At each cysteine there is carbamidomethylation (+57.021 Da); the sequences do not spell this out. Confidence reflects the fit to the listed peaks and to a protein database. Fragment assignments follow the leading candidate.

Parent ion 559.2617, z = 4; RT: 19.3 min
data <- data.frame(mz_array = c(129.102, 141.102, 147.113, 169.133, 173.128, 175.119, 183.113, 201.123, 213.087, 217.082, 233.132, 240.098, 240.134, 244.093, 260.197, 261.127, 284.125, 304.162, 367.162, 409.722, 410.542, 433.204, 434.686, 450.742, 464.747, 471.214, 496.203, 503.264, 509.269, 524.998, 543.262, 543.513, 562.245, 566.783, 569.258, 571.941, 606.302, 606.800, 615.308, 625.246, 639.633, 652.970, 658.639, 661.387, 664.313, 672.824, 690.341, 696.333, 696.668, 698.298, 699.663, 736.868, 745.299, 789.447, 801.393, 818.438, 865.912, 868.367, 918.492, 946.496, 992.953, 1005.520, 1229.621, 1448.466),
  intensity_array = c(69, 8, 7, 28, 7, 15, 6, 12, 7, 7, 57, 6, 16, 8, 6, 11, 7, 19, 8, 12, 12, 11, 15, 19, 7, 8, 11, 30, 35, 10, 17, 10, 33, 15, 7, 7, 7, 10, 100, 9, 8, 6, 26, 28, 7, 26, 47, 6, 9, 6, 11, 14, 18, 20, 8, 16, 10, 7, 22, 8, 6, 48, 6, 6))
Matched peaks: y1 at 175.119, y2 at 304.162, y3 at 433.204, y4 at 562.245, y5 at 690.341, y6 at 818.438, y6++ at 409.722, y7 at 946.496, y8++ at 509.269, y9++ at 566.783, y10 at 1229.621, y10++ at 615.308, y10+++ at 410.542, y11++ at 672.824, y12++ at 736.868, y13++ at 801.393, y14++ at 865.912, y16+++ at 639.633, y17+++ at 658.639, y18+++ at 696.333, b2 at 261.127, y7-H2O++ at 464.747, y10-H2O++ at 606.302, y10-NH3++ at 606.800, y11-NH3++ at 664.313, b6-CH4SO at 569.258, b7-CH4SO at 698.298, a2 at 233.132, parent-CH4SO++++ at 543.262, int. DP at 213.087, int. GGE at 244.093, int. PDA at 284.125, parent-CH4SO++++ iso1 at 543.513, y18+++ iso1 at 696.668
Rank 1: M[Oxidation]LGGEEEKDPDAQKKEEER - 99%
Molecular formula: C90H148N26O38S
Monoisotopic mass: 2233.0169 Da
Share of listed intensity explained: 56%
Backbone bonds with an ion: 17 of 18
Protein's organism: Homo sapiens
Observed mass: 2233.018 Da
Order taken from the database: G4-E5
Likely co-fragmented peptide: ISEQSDAKLK, charge 2, m/z 559.81; its peaks: y1 at 147.113, b2 at 201.123, y2 at 260.197, y6 at 661.387, y7 at 789.447, y8 at 918.492, y9 at 1005.520

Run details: This one is from Homo sapiens. Sample conditions: clinical group: histologically normal; time: adult; material: frontal cortex; extract: basic reversed-phase peptide fractionation; method: basic reversed-phase fractionation, LTQ Orbitrap Elite; fraction: 06. Proteins were digested with trypsin. Dissociation method: HCD.